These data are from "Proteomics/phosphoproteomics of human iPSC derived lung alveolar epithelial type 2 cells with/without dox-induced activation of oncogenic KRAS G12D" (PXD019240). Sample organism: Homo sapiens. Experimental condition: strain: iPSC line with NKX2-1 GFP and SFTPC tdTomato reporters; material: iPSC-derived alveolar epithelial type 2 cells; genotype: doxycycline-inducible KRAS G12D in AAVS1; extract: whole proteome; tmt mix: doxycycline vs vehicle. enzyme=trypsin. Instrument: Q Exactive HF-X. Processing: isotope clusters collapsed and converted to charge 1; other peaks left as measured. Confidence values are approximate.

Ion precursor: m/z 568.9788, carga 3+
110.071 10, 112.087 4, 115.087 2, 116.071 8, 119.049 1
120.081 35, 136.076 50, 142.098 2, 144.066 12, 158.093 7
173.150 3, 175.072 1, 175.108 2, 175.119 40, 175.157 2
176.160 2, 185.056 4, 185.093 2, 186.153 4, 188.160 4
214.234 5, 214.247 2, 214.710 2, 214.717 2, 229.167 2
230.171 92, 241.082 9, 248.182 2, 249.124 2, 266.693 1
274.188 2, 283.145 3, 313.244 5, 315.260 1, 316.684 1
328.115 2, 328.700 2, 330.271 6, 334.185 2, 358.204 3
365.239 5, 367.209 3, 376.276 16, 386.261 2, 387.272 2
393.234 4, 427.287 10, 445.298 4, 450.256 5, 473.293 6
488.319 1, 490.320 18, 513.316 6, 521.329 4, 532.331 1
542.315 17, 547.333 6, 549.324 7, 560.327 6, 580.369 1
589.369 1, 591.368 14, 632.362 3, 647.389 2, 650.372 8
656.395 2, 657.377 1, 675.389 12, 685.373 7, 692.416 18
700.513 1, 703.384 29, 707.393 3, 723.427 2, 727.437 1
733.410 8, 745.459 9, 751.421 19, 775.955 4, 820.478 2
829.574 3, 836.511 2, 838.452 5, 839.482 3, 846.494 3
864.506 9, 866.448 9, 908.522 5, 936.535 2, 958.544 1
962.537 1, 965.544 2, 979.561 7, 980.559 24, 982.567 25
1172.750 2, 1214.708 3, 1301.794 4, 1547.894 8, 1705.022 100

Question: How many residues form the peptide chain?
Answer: The peptide is 10 residues long.

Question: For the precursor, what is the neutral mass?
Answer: Multiplying (m/z − 1.00728) by 3 gives a neutral mass of 1703.915 Da.

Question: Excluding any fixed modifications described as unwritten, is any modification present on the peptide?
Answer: Yes. Modification entry: acetylation on the N-terminus, a TMT 6/10/11-plex tag on K4 and a TMT 6/10/11-plex tag on K10.

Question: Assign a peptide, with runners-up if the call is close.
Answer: [Acetyl]-TDSK[TMT6plex]YFTTNK[TMT6plex] - high, 99%

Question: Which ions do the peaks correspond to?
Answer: {"a1": 116.071, "immonium F": 120.081, "immonium Y": 136.076, "b1": 144.066, "cleaved tag": 230.171, "b2-H2O": 241.082, "b3-H2O": 328.115, "y1": 376.276, "y2-NH3": 473.293, "y2": 490.320, "internal DSK[TMT6plex]-H2O": 542.315, "internal DSK[TMT6plex]": 560.327, "y3": 591.368, "y4-NH3": 675.389, "b4-H2O": 685.373, "y4": 692.416, "b4": 703.384, "a5": 838.452, "y5": 839.482, "b5": 866.448}

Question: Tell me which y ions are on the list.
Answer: y1, y2, y3, y4 and y5.

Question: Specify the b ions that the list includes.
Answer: b1, b4 and b5.

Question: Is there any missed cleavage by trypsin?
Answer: The peptide has 1, after K4.

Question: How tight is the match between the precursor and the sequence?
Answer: Calculation gives m/z 568.9785, hence an error of +0.6 ppm.